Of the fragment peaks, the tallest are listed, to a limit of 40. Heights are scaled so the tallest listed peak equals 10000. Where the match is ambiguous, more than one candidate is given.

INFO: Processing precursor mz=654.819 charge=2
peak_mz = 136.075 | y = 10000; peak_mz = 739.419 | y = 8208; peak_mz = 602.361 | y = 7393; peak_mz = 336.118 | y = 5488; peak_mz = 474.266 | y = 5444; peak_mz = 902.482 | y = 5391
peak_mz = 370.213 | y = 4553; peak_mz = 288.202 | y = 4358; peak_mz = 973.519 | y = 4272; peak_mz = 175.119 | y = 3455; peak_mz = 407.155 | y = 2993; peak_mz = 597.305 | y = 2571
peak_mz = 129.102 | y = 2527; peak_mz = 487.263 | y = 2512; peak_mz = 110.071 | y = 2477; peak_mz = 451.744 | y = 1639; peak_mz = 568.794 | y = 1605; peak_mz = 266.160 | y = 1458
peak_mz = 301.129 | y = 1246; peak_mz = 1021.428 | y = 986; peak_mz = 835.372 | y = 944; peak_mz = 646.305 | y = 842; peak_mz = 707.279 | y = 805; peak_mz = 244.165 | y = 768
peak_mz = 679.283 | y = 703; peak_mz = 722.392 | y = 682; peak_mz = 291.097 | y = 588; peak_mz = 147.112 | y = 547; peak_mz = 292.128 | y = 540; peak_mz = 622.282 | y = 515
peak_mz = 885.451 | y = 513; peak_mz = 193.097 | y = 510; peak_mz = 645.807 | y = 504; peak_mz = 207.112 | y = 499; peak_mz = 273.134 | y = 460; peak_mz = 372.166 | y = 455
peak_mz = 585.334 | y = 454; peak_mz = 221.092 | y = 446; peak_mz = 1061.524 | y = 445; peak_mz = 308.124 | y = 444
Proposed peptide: N[Deamidated]GYAYHKGELR [0.99]
From protein: Contactin-1 (CNTN1, Q12860) | Residues: 367-377 | Precursor neutral mass: 1307.623 Da
Fragment ions:
peak_mz = 136.075 | y = 10000 | ann = imm. Y; peak_mz = 739.419 | y = 8208 | ann = y6; peak_mz = 602.361 | y = 7393 | ann = y5; peak_mz = 336.118 | y = 5488 | ann = b3; peak_mz = 474.266 | y = 5444 | ann = y4; peak_mz = 902.482 | y = 5391 | ann = y7
peak_mz = 370.213 | y = 4553 | ann = y6(2+); peak_mz = 288.202 | y = 4358 | ann = y2; peak_mz = 973.519 | y = 4272 | ann = y8; peak_mz = 175.119 | y = 3455 | ann = y1; peak_mz = 407.155 | y = 2993 | ann = b4; peak_mz = 597.305 | y = 2571 | ann = y10(2+)
peak_mz = 129.102 | y = 2527 | ann = n/a; peak_mz = 487.263 | y = 2512 | ann = y8(2+); peak_mz = 110.071 | y = 2477 | ann = imm. H; peak_mz = 451.744 | y = 1639 | ann = y7(2+); peak_mz = 568.794 | y = 1605 | ann = y9(2+); peak_mz = 266.160 | y = 1458 | ann = int HK
peak_mz = 301.129 | y = 1246 | ann = int YH; peak_mz = 1021.428 | y = 986 | ann = b9; peak_mz = 835.372 | y = 944 | ann = b7; peak_mz = 646.305 | y = 842 | ann = prec-NH3(2+); peak_mz = 707.279 | y = 805 | ann = b6; peak_mz = 244.165 | y = 768 | ann = n/a
peak_mz = 679.283 | y = 703 | ann = a6; peak_mz = 722.392 | y = 682 | ann = y6-NH3; peak_mz = 291.097 | y = 588 | ann = n/a; peak_mz = 147.112 | y = 547 | ann = n/a; peak_mz = 292.128 | y = 540 | ann = int GYA; peak_mz = 622.282 | y = 515 | ann = n/a
peak_mz = 885.451 | y = 513 | ann = y7-NH3; peak_mz = 193.097 | y = 510 | ann = int GY-CO; peak_mz = 645.807 | y = 504 | ann = prec-H2O(2+); peak_mz = 207.112 | y = 499 | ann = n/a; peak_mz = 273.134 | y = 460 | ann = int YH-CO; peak_mz = 372.166 | y = 455 | ann = int AYH
peak_mz = 585.334 | y = 454 | ann = y5-NH3; peak_mz = 221.092 | y = 446 | ann = int GY; peak_mz = 1061.524 | y = 445 | ann = n/a; peak_mz = 308.124 | y = 444 | ann = a3

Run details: Sample origin: Homo sapiens. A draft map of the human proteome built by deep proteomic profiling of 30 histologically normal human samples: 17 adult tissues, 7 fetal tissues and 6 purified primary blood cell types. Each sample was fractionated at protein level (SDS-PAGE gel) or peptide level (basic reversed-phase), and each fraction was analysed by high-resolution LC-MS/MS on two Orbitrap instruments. Experimental condition: clinical group: histologically normal; time: adult; material: frontal cortex; extract: basic reversed-phase peptide fractionation; method: basic reversed-phase fractionation, LTQ Orbitrap Elite; fraction: 07. Digestion enzyme: trypsin. The spectra were recorded with HCD fragmentation.